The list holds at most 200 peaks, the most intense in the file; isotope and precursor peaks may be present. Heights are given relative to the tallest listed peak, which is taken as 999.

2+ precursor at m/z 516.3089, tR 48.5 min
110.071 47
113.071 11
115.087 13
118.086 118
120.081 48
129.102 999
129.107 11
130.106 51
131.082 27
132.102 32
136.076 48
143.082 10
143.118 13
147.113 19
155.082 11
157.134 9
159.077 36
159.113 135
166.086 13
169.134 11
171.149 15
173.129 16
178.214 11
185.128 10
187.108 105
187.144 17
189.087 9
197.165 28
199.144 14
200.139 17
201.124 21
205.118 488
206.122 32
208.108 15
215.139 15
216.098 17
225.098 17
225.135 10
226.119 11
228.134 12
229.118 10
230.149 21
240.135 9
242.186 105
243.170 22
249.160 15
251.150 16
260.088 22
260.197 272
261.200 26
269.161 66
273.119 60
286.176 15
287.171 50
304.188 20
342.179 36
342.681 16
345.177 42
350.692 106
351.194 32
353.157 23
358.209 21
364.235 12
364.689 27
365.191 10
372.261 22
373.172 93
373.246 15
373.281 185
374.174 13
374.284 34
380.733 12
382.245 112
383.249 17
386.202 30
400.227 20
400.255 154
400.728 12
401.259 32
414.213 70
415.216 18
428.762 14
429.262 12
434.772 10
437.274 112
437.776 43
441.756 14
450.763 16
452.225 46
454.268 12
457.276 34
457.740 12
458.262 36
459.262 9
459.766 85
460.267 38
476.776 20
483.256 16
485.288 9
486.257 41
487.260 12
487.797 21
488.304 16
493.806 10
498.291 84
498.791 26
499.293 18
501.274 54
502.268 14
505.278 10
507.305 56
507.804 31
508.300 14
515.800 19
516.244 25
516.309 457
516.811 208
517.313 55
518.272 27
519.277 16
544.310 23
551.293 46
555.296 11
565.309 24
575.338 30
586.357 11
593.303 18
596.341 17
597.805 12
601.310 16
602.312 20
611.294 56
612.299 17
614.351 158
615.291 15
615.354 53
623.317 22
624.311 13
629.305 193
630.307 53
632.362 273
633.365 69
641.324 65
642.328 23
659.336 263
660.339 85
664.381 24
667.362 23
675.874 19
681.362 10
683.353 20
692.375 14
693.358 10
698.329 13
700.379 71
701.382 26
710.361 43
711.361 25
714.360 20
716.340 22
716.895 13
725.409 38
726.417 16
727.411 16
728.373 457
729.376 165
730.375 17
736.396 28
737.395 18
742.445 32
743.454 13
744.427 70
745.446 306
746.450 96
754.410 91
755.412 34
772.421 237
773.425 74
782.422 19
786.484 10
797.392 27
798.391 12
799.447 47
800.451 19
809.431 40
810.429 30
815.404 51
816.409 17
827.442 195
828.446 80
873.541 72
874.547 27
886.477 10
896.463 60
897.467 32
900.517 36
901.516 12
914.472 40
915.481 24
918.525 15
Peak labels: 516.31 prec++, 745.45 y7, 632.36 y6, 260.20 y2, 659.34 b7, 772.42 b8, 516.81 prec++ 13C, 373.28 y3, 614.35 y6-H2O, 400.26 b4, 437.27 y8++, 382.25 b4-H2O, 242.19 y2-H2O, 746.45 y7 13C, 373.17 int(LGSD), 754.41 b8-H2O, 660.34 b7 13C, 773.43 b8 13C, 873.54 y8, 744.43 a8, 633.37 y6 13C, 269.16 b3-H2O, 641.32 b7-H2O, 507.31 prec-H2O++, 517.31 prec++ 13C2, 615.35 y6-H2O 13C, 287.17 b3, 437.78 y8++ 13C, 900.52 b9, 159.08 b2, 457.28 b5, 755.41 b8-H2O 13C, 374.28 y3 13C, 132.10 y1, 401.26 b4 13C, 507.80 prec-H2O++ 13C, 575.34 y5, 131.08 a2, 874.55 y8 13C, 261.20 y2 13C, 544.31 b6, 642.33 b7-H2O 13C, 243.17 y2-NH3, 260.09 int(GSD), 372.26 a4, 487.80 y9++, 383.25 b4-H2O 13C, 450.76 b9++, 428.76 y8-NH3++, 441.76 b9-H2O++, 374.17 int(LGSD) 13C, 429.26 y8-NH3++ 13C, 901.52 b9 13C
Peptide matches:
* GTKLGSDIKL | very high, 99%
Monoisotopic mass: 1030.6023 Da; Precursor error: +1.0 ppm; Source protein: 3-ketoacyl-CoA thiolase, mitochondrial (ACAA2, P42765); Organism: Homo sapiens; Precursor neutral mass: 1030.603 Da; Residues the ladder does not order: none
Further peaks fit a co-eluting peptide: YLHSQVVSV, 2+, precursor 516.28. Ions: 118.09 y1, 205.12 y2, 304.19 y3, 414.21 b3, 629.31 b5, 728.37 b6, 827.44 b7, 914.47 b8

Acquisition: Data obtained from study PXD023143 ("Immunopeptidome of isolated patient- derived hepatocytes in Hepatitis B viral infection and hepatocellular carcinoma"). Derived from Homo sapiens. Keep in mind that nobody digested this sample with a protease before measuring it. These are HCD spectra acquired on Orbitrap Fusion Lumos.